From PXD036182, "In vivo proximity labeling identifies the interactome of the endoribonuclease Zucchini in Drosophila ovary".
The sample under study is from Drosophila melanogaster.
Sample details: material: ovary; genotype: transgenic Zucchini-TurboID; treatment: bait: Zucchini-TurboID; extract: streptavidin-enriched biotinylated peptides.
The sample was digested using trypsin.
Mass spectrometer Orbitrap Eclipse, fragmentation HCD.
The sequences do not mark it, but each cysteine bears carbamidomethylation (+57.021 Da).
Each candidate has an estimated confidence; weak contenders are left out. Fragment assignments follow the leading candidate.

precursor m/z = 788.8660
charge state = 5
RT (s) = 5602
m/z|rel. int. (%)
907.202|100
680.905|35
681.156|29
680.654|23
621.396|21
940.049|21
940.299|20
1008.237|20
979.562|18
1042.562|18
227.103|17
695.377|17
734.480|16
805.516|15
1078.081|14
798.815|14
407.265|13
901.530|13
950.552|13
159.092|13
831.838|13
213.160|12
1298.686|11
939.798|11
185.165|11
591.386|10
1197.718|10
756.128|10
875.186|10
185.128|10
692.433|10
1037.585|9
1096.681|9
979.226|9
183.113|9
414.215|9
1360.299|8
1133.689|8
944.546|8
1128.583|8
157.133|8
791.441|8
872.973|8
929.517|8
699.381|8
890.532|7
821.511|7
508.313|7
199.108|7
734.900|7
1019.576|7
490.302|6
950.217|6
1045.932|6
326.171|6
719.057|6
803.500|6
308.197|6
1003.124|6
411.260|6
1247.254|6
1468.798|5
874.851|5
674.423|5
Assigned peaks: y9 at 1096.681; y19²⁺ at 1133.689; y19³⁺ at 756.128; y20²⁺ +Q at 1197.718; y20³⁺ at 798.815; y21²⁺ +V at 1247.254; y21³⁺ at 831.838; y22³⁺ +E at 874.851; y23²⁺ +P at 1360.299; y23³⁺ at 907.202; y24³⁺ +E at 950.217; y25³⁺ +S at 979.226; y26³⁺ +S at 1008.237; y27³⁺ +L at 1045.932; b2 +LA at 185.128; b6 at 591.386; b7 +T at 692.433; b8 +L at 805.516; y8-H2O²⁺ at 490.302; b7-H2O at 674.423; a2 at 157.133; int(PPL) at 308.197; int(PEV) at 326.171; int(PPLV) at 407.265; int(PLVT) at 411.260; int(PPLVT) at 508.313; int(PPLVTL) at 621.396; y22³⁺ M+1 at 875.186; y24³⁺ M+1 at 950.552; y25³⁺ M+1 at 979.562
Best match: LAPPLVTLLSSEPEVQYVALRNINLIVQKRPDILK (fairly confident)
Modified residues: none
Elemental formula: C181H307N47O50
Monoisotopic mass: 3939.2925 Da
Error: +0.3 ppm
Explained intensity: 49%
Bonds covered: 13 of 34
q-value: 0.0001
Taxon: Drosophila melanogaster
Neutral mass: 3939.294 Da
Order taken from the database: L1-A2, P3-V6, Y17-I26, V27-K35